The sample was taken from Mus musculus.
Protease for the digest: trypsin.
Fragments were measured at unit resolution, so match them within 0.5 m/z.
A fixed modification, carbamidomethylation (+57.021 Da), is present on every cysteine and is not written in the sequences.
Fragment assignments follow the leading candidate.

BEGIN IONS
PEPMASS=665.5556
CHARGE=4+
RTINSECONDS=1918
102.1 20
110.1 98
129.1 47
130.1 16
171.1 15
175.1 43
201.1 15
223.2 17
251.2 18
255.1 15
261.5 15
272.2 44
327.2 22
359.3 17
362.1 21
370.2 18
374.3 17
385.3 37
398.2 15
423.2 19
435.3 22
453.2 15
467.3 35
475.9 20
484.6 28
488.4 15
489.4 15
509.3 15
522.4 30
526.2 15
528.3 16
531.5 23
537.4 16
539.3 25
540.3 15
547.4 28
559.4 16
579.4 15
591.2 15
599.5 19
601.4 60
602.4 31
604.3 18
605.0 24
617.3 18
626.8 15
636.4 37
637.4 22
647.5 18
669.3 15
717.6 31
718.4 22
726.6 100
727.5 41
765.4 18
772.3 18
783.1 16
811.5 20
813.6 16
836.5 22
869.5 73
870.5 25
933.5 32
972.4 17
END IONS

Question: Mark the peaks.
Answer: 175.1 y(1) +R, 272.2 y(2) +P, 385.3 y(3) +L, 522.4 y(4) +H, 636.4 y(5) +N, 765.4 y(6) +E, 836.5 y(7) +A, 605.0 y(11)++, 362.1 b(3) +(pyro)-QLH, 547.4 b(9)++, 604.3 b(10)++ +N, 726.6 b(12)++ +ED, 783.1 b(13)++ +L, 811.5 b(14)++ +G, 255.1 y(2)-NH3, 539.3 b(5)-NH3, 110.1 Imm-H

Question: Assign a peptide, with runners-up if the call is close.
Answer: {"(pyro)-QLHGHREHDNEDLGDSAENHLPR": 0.99}

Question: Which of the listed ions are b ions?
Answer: b3, b9, b10, b12, b13 and b14.

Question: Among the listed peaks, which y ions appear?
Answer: y1, y2, y3, y4, y5, y6, y7 and y11.

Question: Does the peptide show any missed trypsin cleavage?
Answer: Yes; the enzyme missed 1, after R6.